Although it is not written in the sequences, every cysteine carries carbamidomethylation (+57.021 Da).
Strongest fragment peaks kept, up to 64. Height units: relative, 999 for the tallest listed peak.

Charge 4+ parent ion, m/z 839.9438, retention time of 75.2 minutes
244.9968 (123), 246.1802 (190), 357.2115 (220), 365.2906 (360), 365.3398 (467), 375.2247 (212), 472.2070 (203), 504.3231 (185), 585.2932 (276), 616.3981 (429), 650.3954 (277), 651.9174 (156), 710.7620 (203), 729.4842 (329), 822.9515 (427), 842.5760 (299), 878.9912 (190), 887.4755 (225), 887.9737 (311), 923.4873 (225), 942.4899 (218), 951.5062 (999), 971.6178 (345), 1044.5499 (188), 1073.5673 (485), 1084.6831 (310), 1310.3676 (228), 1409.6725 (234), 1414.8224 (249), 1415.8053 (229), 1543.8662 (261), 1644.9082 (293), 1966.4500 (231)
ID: ASPTTGDIKDILGSVGAETEDSQIELLLKEVK, probability 0.90
Mods: none
Formula: C145H246N36O54
Monoisotopic mass: 3355.7610 Da
Precursor error: -4.4 ppm
Backbone bonds with an ion: 14 of 31
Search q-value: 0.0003
Fragment assignments:
m/z 246.1802: y(2)
m/z 375.2247: y(3)
m/z 616.3981: y(5)
m/z 729.4842: y(6)
m/z 842.5760: y(7)
m/z 971.6178: y(8)
m/z 1084.6831: y(9)
m/z 650.3954: y(11)++
m/z 1414.8224: y(12)
m/z 1543.8662: y(13)
m/z 1644.9082: y(14)
m/z 822.9515: y(14)++
m/z 887.4755: y(15)++
m/z 951.5062: y(17)++
m/z 1044.5499: y(19)++
m/z 357.2115: y(3)-H2O
m/z 942.4899: y(17)-H2O++
m/z 887.9737: y(15)++ isotope

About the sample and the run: The analysed material came from Arabidopsis thaliana. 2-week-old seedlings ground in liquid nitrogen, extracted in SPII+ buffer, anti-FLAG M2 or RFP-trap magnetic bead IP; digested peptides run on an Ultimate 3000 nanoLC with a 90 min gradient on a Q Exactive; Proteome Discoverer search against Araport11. Experimental condition: strain: Col-0; material: seedlings; time: 2 weeks old. Enzyme used for proteolysis: trypsin. The instrument in this experiment was Q Exactive; ions were fragmented by HCD.